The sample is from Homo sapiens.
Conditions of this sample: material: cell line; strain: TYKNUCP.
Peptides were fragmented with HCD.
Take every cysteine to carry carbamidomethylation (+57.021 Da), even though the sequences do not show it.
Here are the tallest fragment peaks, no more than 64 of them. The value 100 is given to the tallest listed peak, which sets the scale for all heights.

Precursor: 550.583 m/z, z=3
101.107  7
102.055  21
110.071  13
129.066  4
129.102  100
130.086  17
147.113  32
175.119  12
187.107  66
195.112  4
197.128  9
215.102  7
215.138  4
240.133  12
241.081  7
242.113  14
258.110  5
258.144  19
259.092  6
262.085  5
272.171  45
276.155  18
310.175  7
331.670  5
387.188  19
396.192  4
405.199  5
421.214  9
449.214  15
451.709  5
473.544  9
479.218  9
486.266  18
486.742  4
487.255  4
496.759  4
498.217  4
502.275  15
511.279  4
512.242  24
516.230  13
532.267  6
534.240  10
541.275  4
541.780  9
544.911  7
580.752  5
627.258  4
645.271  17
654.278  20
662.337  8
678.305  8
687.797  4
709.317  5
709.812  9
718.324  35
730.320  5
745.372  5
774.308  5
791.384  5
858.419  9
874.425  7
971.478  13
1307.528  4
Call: DVKEEEEEKEEEK
Probability: 0.99
Elemental formula: C67H108N16O32 | Calculated mass: 1648.7316 Da | Species: Homo sapiens
Peak assignments: y1-H2O 129.102 | a2 187.107 | y11++ 718.324 | y1 147.113 | y12+++ 512.242 | E immonium 102.055 | y10++ 654.278 | y2-H2O 258.144 | y3-H2O 387.188 | y2 276.155 | y1-NH3 130.086 | y10-H2O++ 645.271 | y4-H2O 516.230 | y4 534.240 | y11+++ 479.218 | y11-NH3++ 709.812 | y5 662.337 | b2 215.102 | precursor-NH3+++ 544.911 | int EE-H2O 241.081 | K immonium 101.107 | int EE 259.092 | y9-H2O++ 580.752 | y3 405.199 | y11-H2O++ 709.317 | y6 791.384 | y5++ 331.670 | b6 730.320 | y7-H2O++ 451.709 | b11++ 687.797 | y6++ 396.192